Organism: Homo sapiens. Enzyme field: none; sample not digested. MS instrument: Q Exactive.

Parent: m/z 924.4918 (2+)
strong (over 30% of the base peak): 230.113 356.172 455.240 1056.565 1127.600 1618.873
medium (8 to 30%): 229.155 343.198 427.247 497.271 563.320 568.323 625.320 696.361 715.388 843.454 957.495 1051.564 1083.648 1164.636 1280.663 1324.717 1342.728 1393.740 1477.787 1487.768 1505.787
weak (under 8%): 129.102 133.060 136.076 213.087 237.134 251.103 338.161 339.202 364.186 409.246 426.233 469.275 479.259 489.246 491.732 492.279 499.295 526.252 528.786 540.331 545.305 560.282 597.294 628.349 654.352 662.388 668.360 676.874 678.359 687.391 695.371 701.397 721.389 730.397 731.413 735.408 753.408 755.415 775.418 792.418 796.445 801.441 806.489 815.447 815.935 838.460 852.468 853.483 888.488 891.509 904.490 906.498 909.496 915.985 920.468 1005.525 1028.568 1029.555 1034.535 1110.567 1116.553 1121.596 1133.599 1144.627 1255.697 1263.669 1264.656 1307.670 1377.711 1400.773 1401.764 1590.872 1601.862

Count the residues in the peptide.
It contains 16 residues.

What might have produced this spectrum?
FAHVIFQNVAKSYLPN
Confidence: near certain

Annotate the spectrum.
y1 (133.060), immonium Y (136.076), y2-NH3 (213.087), y2 (230.113), HV internal (237.134), SY internal (251.103), b3-H2O (338.161), y3 (343.198), b3 (356.172), SYL internal (364.186), a4 (427.247), b4 (455.240), b8²⁺ (479.259), FQNV internal (489.246), KSYL internal (492.279), b9²⁺ (528.786), a5 (540.331), b5 (568.323), b11²⁺ (628.349), b6 (715.388), y6 (721.389), b13²⁺ (753.408), y7 (792.418), y14²⁺ (815.447), b7 (843.454), parent-NH3²⁺ (915.985), b8 (957.495), y9 (1005.525), a9 (1028.568), b9 (1056.565), b10-NH3 (1110.567), y10-NH3 (1116.553), b10 (1127.600), y10 (1133.599), b11 (1255.697), y11 (1280.663), b12-H2O (1324.717), b12 (1342.728), y12 (1393.740), a13 (1477.787), b13-H2O (1487.768), b13 (1505.787), a14 (1590.872), b14-NH3 (1601.862), b14 (1618.873)

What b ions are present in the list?
b3, b4, b5, b6, b7, b8, b9, b10, b11, b12, b13 and b14.

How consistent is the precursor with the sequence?
Error -2.1 ppm vs. calculated m/z 924.4938.